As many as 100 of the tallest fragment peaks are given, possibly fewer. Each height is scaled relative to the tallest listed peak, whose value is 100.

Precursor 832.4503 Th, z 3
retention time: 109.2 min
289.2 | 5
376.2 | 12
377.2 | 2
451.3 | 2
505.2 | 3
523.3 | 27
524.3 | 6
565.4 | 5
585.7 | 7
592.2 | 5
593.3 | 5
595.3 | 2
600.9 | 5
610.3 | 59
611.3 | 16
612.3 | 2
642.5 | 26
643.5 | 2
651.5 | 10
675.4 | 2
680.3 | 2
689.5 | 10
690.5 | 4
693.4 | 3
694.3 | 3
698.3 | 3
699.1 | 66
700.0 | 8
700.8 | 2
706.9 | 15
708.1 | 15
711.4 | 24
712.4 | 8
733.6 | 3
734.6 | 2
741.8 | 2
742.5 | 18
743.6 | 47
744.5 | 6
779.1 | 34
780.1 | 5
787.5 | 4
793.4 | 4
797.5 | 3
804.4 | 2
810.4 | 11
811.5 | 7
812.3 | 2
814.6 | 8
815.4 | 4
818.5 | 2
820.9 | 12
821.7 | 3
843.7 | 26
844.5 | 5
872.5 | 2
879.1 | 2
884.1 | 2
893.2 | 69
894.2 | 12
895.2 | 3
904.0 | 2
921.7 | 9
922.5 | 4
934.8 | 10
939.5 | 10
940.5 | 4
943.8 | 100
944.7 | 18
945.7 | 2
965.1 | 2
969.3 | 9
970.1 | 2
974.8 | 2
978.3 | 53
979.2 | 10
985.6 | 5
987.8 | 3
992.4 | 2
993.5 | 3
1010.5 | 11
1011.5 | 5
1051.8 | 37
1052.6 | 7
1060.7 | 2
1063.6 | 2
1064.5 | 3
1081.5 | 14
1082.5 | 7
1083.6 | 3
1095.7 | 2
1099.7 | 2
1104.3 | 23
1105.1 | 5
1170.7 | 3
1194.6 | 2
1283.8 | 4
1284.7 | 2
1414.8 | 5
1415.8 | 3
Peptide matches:
- (tmtpro)-VSVVPDEVATIAAEVTSFSNR (99%)
Modified residues: a TMTpro tag on the N-terminus; Mass error: +2.0 ppm; Explained intensity: 76%; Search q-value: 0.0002; From protein: FAD synthase (FLAD1, Q8NFF5); Location: 149-169; Species: Homo sapiens; Precursor neutral mass: 2494.329 Da
Annotated peaks: {"y2": 289.2, "y3": 376.2, "y3 isotope": 377.2, "y4": 523.3, "y4 isotope": 524.3, "y5-NH3": 593.3, "y5": 610.3, "y5 isotope": 611.3, "b10-H2O++": 642.5, "b10++": 651.5, "b4": 689.5, "b4 isotope": 690.5, "y6-H2O": 693.4, "y6-NH3": 694.3, "b11-H2O++": 699.1, "b11++": 708.1, "y6": 711.4, "y6 isotope": 712.4, "y14++": 733.6, "b12++": 743.6, "b13++": 779.1, "y7-NH3": 793.4, "y7": 810.4, "y7 isotope": 811.5, "b14++": 843.7, "b15++": 893.2, "y17++": 904.0, "b16-H2O++": 934.8, "y8": 939.5, "y8 isotope": 940.5, "b16++": 943.8, "b17-H2O++": 978.3, "y9-H2O": 992.4, "y9-NH3": 993.5, "y9": 1010.5, "y9 isotope": 1011.5, "b18-H2O++": 1051.8, "y10-NH3": 1064.5, "y10": 1081.5, "y10 isotope": 1082.5, "b19++": 1104.3, "y11": 1194.6, "b10-H2O": 1283.8, "b10-H2O isotope": 1284.7, "b11": 1414.8, "b11 isotope": 1415.8}

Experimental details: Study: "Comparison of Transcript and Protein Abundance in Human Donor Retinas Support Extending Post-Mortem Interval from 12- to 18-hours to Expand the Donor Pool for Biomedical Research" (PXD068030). The sample was taken from Homo sapiens. Peptides were generated by digestion with trypsin. Instrument = Orbitrap Eclipse; fragmentation = CID. Expect fragment mass errors of up to 0.5 m/z.